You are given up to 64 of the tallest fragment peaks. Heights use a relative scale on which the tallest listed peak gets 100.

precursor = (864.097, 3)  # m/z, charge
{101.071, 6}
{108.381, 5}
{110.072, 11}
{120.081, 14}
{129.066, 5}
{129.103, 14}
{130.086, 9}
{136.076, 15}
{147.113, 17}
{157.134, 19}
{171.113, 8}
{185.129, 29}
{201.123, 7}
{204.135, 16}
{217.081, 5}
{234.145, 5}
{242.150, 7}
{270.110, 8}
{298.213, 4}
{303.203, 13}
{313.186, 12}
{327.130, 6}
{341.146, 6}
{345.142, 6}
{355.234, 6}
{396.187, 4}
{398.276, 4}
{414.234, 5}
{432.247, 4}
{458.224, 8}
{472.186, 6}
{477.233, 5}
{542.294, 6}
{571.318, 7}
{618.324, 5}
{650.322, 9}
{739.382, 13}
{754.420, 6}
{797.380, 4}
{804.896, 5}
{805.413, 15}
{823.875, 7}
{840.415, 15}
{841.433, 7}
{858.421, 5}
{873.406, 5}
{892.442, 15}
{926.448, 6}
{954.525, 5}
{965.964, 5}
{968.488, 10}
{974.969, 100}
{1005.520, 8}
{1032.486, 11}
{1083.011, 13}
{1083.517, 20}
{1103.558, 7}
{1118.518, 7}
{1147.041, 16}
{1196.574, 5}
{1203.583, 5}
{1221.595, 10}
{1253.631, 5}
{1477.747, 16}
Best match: ALIGATDPGDAMPGTIRGDFCVEVGK
Estimated confidence: 99%
Chemical formula: C111H180N30O37S2
Bond coverage: 15 of 25
From protein: Nucleoside diphosphate kinase (Ndk3, Q9JIK8)
Neutral mass: 2589.269 Da
Order taken from the database: A1-L2, G9-D10, P13-R17, G18-V22
Ion assignments:
101.07: int GA-CO
120.08: imm(F)
129.07: int GA
129.10: y1-H2O
130.09: y1-NH3
147.11: y1
157.13: a2
171.11: int IG
185.13: b2
204.14: y2
217.08: int TD
242.15: int IGA
270.11: int DPG
298.21: b3
303.20: y3
341.15: int PGDA
345.14: int GATD
355.23: b4
414.23: y4-H2O
432.25: y4
472.19: int PGDAM
477.23: y9 2+
739.38: y14 2+
804.90: y15 2+
840.42: y16 2+
858.42: parent-NH3 3+
926.45: y18 2+
965.96: y19-H2O 2+
974.97: y19 2+
1032.49: y20 2+
1083.01: y21 2+
1083.52: y21 2+ 13C
1118.52: y22 2+
1147.04: y23 2+
1203.58: y24 2+
1477.75: y14

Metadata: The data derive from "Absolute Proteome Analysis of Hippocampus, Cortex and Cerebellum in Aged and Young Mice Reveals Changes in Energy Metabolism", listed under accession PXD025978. Source organism: Mus musculus. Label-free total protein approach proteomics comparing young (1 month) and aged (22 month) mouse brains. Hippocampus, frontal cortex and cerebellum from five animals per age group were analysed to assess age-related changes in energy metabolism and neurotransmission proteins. Sample conditions: strain: C57BL/10J; extract: SDS lysate, MED FASP LysC and trypsin digest. Protein digestion was performed with trypsin. The instrument in this experiment was Q Exactive HF; ions were fragmented by HCD.